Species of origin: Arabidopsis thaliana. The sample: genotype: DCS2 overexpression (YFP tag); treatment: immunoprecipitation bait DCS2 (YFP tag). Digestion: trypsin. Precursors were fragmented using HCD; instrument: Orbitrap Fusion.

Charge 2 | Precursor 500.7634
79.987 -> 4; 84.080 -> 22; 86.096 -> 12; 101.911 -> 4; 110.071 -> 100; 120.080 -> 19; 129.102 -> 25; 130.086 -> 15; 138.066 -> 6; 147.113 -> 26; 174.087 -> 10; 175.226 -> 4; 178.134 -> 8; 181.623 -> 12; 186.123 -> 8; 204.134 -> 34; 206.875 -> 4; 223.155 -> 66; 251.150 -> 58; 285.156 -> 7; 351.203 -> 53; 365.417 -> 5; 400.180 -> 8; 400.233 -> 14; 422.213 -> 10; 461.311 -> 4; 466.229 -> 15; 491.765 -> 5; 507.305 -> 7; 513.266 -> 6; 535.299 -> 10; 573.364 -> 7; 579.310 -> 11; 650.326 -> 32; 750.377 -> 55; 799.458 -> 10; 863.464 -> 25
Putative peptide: HLGNIDFGK
Conf.: 0.99
Modified residues: none; Formula: C45H69N13O13; Calculated monoisotopic mass: 999.5138 Da; Precursor error: -1.5 ppm; Share of listed intensity explained: 86%; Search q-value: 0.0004; Observed mass: 999.512 Da; Stretches of unproven order: G3-N4
Identified fragments:
147.113 y1 +K
204.134 y2 +G
351.203 y3 +F
466.229 y4 +D
579.310 y5 +I
750.377 y7 +GN
863.464 y8 +L
251.150 b2 +HL
422.213 b4 +GN
535.299 b5 +I
650.326 b6 +D
129.102 y1-H2O
130.086 y1-NH3
186.123 y2-H2O
223.155 a2
507.305 a5
285.156 int(LGN)
400.180 int(GNID)
84.080 Imm-K-NH3
86.096 Imm-L/I
110.071 Imm-H
120.080 Imm-F